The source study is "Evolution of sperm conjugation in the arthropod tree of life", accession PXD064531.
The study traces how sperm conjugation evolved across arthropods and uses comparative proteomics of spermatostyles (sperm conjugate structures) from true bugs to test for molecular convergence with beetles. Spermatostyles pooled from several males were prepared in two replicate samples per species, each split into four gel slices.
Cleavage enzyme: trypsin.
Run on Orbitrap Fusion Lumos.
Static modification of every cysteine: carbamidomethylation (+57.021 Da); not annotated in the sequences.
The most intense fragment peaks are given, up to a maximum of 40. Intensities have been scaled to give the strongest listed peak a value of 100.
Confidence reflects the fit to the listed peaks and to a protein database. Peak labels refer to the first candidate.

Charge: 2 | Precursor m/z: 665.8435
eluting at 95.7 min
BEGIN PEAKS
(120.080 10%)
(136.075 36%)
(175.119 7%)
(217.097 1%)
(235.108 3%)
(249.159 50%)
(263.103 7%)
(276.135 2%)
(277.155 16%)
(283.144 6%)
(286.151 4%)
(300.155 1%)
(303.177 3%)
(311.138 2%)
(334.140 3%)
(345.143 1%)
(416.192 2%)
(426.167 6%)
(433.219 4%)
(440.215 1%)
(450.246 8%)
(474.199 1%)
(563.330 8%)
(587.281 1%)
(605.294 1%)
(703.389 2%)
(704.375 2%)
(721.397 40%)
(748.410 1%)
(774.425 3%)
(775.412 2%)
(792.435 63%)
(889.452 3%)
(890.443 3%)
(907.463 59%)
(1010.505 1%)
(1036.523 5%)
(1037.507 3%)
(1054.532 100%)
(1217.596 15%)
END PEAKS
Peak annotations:
175.119  y1
303.177  y2
450.246  y3
563.330  y4
721.397  y6
792.435  y7
907.463  y8
1054.532  y9
1217.596  y10
277.155  b2
286.151  y2-NH3
433.219  y3-NH3
703.389  y6-H2O
704.375  y6-NH3
774.425  y7-H2O
775.412  y7-NH3
889.452  y8-H2O
890.443  y8-NH3
1036.523  y9-H2O
1037.507  y9-NH3
1010.505  b9-H2O
249.159  a2
235.108  internal FD-CO
263.103  internal FD
276.135  internal FQ
283.144  internal YF-CO
311.138  internal YF
334.140  internal FDA
345.143  internal DAGT
426.167  internal YFD
120.080  imm F
136.075  imm Y
Match: LYFDAGTLFQR 99%
Formula: C63H91N15O17 | Bonds covered: 9 of 10 | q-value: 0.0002 | Observed mass: 1329.672 Da